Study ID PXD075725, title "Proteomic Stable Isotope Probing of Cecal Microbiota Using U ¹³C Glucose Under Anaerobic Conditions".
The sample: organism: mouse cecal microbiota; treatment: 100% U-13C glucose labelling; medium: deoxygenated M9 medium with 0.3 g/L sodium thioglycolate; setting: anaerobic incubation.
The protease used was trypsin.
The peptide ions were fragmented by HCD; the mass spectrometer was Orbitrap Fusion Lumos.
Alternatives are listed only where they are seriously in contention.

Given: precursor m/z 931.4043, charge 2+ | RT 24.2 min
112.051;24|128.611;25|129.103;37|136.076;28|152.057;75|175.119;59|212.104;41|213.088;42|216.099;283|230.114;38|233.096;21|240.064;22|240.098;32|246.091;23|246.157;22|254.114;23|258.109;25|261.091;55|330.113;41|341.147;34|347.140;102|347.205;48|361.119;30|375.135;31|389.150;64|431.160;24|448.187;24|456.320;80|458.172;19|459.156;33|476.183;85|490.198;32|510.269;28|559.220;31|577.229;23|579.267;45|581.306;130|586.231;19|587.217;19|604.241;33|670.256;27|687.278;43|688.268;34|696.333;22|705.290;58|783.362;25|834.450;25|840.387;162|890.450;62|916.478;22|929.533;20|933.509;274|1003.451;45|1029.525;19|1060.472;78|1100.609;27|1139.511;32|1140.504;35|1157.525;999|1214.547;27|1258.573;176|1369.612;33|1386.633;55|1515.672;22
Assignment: TNMEQTPGYGSDAYTAR
Match confidence: 99%
Error: -0.4 ppm
Backbone bonds with an ion: 15 of 16
Observed mass: 1860.794 Da
Order taken from the database: T1-N2
Fragment assignments:
- 175.119: y1+
- 246.157: y2+
- 347.205: y3+
- 510.269: y4+
- 581.306: y5+
- 696.333: y6+
- 783.362: y7+
- 840.387: y8+
- 1003.451: y9+
- 1060.472: y10+
- 1157.525: y11+
- 579.267: y11++
- 1258.573: y12+
- 1386.633: y13+
- 1515.672: y14+
- 216.099: b2+
- 347.140: b3+
- 476.183: b4+
- 604.241: b5+
- 705.290: b6+
- 1139.511: y11-H2O+
- 1140.504: y11-NH3+
- 1369.612: y13-NH3+
- 330.113: b3-NH3+
- 458.172: b4-H2O+
- 459.156: b4-NH3+
- 586.231: b5-H2O+
- 587.217: b5-NH3+
- 687.278: b6-H2O+
- 688.268: b6-NH3+
- 448.187: a4+
- 212.104: int(QT-H2O)
- 230.114: int(QT)
- 233.096: int(ME-CO)
- 240.098: int(EQ-H2O)
- 246.091: int(NM)
- 258.109: int(EQ)
- 261.091: int(ME)
- 375.135: int(NME)
- 389.150: int(MEQ)
- 490.198: int(MEQT)
- 577.229: int(PGYGSD)
- 136.076: imm Y